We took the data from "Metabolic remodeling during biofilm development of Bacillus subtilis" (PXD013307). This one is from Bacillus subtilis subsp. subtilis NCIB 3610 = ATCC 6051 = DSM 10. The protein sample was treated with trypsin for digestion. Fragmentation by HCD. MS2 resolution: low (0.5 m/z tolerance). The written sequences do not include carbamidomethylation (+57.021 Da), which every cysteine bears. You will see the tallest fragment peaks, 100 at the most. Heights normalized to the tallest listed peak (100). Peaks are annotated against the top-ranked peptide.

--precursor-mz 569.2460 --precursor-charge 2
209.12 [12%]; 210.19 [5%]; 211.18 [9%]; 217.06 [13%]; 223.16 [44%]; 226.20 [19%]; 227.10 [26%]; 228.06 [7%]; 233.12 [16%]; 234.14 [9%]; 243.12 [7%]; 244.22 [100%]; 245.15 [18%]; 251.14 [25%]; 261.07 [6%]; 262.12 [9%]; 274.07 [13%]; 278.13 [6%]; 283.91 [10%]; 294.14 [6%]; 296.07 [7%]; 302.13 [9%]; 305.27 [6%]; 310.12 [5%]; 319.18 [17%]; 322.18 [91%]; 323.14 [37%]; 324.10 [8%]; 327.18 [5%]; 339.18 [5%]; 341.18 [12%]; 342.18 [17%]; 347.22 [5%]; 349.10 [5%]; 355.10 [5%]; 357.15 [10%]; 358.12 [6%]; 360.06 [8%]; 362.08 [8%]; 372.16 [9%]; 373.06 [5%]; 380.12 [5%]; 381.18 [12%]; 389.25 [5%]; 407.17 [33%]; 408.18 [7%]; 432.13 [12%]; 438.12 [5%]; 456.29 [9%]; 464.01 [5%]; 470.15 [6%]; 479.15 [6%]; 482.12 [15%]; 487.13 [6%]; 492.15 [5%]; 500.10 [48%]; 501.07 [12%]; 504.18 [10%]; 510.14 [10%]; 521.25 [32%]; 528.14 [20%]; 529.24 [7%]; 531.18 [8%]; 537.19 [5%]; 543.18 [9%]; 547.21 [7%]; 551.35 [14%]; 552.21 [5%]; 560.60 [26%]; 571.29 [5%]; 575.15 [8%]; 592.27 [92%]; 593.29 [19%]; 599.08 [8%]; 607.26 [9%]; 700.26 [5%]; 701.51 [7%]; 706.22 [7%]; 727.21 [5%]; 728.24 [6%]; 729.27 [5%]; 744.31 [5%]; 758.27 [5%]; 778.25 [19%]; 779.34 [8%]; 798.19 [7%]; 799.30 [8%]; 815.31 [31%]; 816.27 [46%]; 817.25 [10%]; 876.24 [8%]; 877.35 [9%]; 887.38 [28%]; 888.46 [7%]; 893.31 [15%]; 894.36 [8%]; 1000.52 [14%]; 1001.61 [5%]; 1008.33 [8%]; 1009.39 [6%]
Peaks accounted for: {"217.06": "a2", "226.20": "y2-H2O", "227.10": "b2-H2O or y2-NH3", "244.22": "y2", "342.18": "b3-H2O", "360.06": "b3", "389.25": "y3-H2O", "407.17": "y3", "408.18": "y3+i", "521.25": "y4", "528.14": "b4-H2O", "529.24": "b4-H2O+i", "592.27": "y5", "593.29": "y5+i", "599.08": "b5-H2O", "778.25": "y6", "779.34": "y6+i", "877.35": "b7-NH3", "893.31": "y7", "1008.33": "y8", "1009.39": "y8+i"}
Top candidate: EDDWANYPK
Assignment confidence: 0.99
Also possible: none close
Modifications: none | Chemical formula: C51H68N12O18 | Theoretical neutral mass: 1136.4775 Da | Share of listed intensity explained: 34% | Organism: Bacillus subtilis | Measured neutral mass: 1136.477 Da | Residues the ladder does not order: P8-K9